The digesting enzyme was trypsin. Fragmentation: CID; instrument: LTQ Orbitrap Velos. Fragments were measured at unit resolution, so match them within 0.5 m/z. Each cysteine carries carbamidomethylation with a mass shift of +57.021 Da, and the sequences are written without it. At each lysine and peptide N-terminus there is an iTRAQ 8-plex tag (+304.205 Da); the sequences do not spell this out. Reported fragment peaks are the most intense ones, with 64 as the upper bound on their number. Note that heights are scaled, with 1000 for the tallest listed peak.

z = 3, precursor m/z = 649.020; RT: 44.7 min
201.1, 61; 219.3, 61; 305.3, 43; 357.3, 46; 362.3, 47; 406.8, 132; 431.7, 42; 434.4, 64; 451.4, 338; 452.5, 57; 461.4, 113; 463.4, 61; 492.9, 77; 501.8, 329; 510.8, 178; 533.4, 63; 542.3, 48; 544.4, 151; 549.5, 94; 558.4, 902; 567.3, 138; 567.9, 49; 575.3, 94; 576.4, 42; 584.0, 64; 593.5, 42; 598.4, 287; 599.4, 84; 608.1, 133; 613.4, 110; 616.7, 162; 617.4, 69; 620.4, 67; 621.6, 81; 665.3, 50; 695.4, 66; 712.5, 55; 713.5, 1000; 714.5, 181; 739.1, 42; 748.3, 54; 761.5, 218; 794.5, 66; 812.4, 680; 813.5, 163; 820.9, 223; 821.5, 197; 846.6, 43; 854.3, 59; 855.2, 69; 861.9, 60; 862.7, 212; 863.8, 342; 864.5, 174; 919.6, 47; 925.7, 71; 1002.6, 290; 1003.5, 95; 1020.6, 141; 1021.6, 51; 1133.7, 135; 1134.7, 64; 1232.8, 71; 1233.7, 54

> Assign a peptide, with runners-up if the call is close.
GVNGETGTLVDM[+15.9949]K
ID confidence: 99%

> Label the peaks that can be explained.
357.3 → y3^2
362.3 → b1
406.8 → y4^2
431.7 → b6^2
434.4 → y1-NH3
451.4 → y1
452.5 → y1 13C
461.4 → b2
463.4 → y5^2
501.8 → b8-H2O^2
510.8 → b8^2
533.4 → y7-H2O^2
542.3 → y7^2
558.4 → b9-H2O^2 or b3-NH3
567.3 → b9^2
575.3 → b3
576.4 → b3 13C
584.0 → y8-H2O^2
598.4 → y2
599.4 → y2 13C
608.1 → b10-H2O^2
616.7 → b10^2
695.4 → y3-H2O
713.5 → y3
714.5 → y3 13C
739.1 → b12-H2O^2
761.5 → b5
794.5 → y4-H2O
812.4 → y4
813.5 → y4 13C
919.6 → b7
925.7 → y5
1002.6 → b8-H2O
1003.5 → b8-H2O 13C
1020.6 → b8
1021.6 → b8 13C
1133.7 → b9
1134.7 → b9 13C
1232.8 → b10
1233.7 → b10 13C